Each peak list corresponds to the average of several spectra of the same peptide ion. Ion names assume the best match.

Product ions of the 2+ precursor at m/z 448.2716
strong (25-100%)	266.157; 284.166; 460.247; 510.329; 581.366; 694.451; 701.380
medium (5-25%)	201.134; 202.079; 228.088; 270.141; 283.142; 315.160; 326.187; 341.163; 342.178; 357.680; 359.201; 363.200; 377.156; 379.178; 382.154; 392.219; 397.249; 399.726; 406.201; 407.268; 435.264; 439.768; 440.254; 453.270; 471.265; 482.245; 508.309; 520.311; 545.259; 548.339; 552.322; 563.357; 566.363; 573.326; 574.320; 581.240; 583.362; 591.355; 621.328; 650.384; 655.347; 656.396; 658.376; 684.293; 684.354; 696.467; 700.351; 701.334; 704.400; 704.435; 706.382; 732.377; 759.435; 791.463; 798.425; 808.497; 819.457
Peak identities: y2 +HK = 284.166 | y3 +L = 397.249 | y4 +L = 510.329 | y5 +A = 581.366 | y6 +I = 694.451 | y7 +N = 808.497 | b2 +SN = 202.079 | b3 +I = 315.160 | y2-H2O = 266.157 | y7-NH3 = 791.463 | b5-NH3 = 482.245 | b7-NH3 = 732.377 | internal-ALLH = 435.264
Proposed sequence: SNIALLHK (0.99)
Molecular formula: C40H70N12O11
Share of listed intensity explained: 43%
Bond coverage: 6 of 7

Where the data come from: In terms of species, the sample is from Zea mays. The method of fragmentation was CID.